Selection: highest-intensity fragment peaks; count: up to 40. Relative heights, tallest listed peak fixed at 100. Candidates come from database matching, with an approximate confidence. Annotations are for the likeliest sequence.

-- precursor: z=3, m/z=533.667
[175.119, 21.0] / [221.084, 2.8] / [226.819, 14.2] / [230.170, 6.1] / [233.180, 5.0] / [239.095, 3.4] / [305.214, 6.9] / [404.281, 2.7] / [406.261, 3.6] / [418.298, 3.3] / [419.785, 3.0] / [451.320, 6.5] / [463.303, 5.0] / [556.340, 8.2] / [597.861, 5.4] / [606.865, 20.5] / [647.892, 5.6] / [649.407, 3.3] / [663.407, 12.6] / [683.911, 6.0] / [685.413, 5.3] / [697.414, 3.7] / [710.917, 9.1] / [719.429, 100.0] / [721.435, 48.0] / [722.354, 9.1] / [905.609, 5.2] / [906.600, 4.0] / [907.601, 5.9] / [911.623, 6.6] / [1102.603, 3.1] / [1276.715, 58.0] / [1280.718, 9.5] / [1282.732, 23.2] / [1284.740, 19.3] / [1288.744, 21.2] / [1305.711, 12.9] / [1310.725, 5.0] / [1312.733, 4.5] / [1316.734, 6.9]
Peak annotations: 175.119 = y1 +R; 406.261 = b1 +[+304.2071]-T; 419.785 = b2^2 +K[+304.2071]; 463.303 = b3^2 +S; 556.340 = b4^2 +W; 606.865 = b5^2 +T; 663.407 = b6^2 +L; 597.861 = b5-18^2; 305.214 = tag ion
Top hit: [+304.2071]-TK[+304.2071]SWTLVR [very strong, 99%]
Mods: a TMTpro tag on the N-terminus and a TMTpro tag on K2 | Chemical formula: C61[13C]14H125N15[15N]4O18 | Intensity explained: 17% | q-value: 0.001 | Residues whose order the peaks leave open: none

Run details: Enzyme used for proteolysis: trypsin. Which instrument? Orbitrap Fusion Lumos.